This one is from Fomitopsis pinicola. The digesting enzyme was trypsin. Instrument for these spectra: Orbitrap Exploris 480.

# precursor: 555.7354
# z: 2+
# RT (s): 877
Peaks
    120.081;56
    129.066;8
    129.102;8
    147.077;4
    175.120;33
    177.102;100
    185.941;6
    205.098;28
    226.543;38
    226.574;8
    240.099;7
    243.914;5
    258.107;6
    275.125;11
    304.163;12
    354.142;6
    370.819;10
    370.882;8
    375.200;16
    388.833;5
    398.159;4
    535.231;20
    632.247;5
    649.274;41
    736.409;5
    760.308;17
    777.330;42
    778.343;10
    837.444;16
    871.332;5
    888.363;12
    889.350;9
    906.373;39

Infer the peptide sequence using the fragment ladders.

The neutral mass calculated from the precursor m/z 555.7354 and charge 2+ is 1109.456 Da.

The y ions, taken from the C-terminus, build up from water plus a proton (19.018):
y1 175.120: +156.102 = R
y2 304.163: +129.043 = E
y3 375.200: +71.037 = A
y4 535.231: +160.031 = C(+57.02)
y5 649.274: +114.043 = N
y6 777.330: +128.056 = Q
y7 906.373: +129.043 = E
What is left from the last y ion to MH+: 204.09 = a gap, perhaps F + G

So far the sequence reads [204.09 Da]EQNC[Carbamidomethyl]AER, with masses in place of the unread parts.

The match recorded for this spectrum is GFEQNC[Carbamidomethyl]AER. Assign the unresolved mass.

Gap 204.09 -> GF (204.090)
Calculated mass 1109.456 Da; observed 1109.456 Da.

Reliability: confident, 99%
Ions assigned:
120.08 → immonium F
175.12 → y1+
177.10 → a2+
205.10 → b2+
240.10 → internal EQ-H2O
258.11 → internal EQ
304.16 → y2+
375.20 → y3+
535.23 → y4+
632.25 → y5-NH3+
649.27 → y5+
760.31 → y6-NH3+
777.33 → y6+
888.36 → y7-H2O+
889.35 → y7-NH3+
906.37 → y7+